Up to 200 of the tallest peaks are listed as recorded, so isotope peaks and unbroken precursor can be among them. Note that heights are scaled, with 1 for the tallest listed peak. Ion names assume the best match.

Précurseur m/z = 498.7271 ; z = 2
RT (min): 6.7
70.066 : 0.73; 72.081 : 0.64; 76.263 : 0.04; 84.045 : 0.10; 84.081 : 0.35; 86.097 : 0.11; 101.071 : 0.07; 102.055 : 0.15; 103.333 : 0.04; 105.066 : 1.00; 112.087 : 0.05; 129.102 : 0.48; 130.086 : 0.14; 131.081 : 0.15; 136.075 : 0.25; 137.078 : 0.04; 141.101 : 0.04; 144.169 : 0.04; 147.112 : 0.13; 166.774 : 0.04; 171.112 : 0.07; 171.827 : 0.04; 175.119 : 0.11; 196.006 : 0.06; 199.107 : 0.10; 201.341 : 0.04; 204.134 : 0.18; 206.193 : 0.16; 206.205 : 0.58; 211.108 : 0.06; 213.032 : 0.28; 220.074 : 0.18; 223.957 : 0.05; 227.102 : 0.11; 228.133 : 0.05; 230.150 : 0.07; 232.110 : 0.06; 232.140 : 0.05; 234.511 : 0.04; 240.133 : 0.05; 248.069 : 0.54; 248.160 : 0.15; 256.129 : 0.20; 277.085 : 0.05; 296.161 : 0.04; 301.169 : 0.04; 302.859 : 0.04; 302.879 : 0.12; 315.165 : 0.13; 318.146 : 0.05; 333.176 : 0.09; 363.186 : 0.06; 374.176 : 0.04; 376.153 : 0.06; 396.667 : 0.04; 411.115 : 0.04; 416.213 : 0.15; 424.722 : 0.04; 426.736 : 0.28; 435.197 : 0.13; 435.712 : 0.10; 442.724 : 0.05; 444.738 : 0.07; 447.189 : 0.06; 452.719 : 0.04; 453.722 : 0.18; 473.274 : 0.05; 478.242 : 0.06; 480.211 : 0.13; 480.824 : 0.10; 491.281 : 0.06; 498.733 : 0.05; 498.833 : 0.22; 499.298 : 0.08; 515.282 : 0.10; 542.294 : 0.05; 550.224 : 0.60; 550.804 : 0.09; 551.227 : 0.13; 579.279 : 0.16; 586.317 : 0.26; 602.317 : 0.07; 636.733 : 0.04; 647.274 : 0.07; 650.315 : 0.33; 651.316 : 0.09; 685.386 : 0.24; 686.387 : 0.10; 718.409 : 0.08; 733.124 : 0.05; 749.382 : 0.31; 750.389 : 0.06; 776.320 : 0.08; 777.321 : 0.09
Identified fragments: 72.081 = imm(V); 84.045 = imm(E-H2O); 84.081 = imm(K-NH3); 102.055 = imm(E); 129.102 = y1-H2O; 130.086 = y1-NH3; 147.112 = y1; 204.134 = y2; 220.074 = a2; 248.069 = b2; 315.165 = y3-H2O; 318.146 = int AVM(+15.99); 333.176 = y3; 376.153 = int VM(+15.99)E; 416.213 = y4-CH4SO; 447.189 = int AVM(+15.99)E; 480.211 = y4; 515.282 = y5-CH4SO; 579.279 = y5; 586.317 = y6-CH4SO; 650.315 = y6; 651.316 = y6 M+1; 685.386 = y7-CH4SO; 686.387 = y7-CH4SO M+1; 749.382 = y7; 750.389 = y7 M+1
Rank 1: SC(+57.02)VAVM(+15.99)EGK
Probability: 0.99
Molecular formula: C39H69N11O15S2 | Calculated mass: 995.4416 Da | Precursor mass error: -2.0 ppm | Intensity explained: 39% | Backbone bonds with an ion: 7 of 8 | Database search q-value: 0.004 | Protein: Stress-70 protein, mitochondrial (Hspa9, P38647) | Protein's organism: Mus musculus | Measured neutral mass: 995.440 Da | Residues whose order the peaks leave open: S1-C2

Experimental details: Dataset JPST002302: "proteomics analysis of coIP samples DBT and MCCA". The sample is from Mus musculus. The sample: genotype: wild type; treatment: IgG control pull-down. Digestion of the proteins employed trypsin. Spectra were recorded on Q Exactive using HCD fragmentation.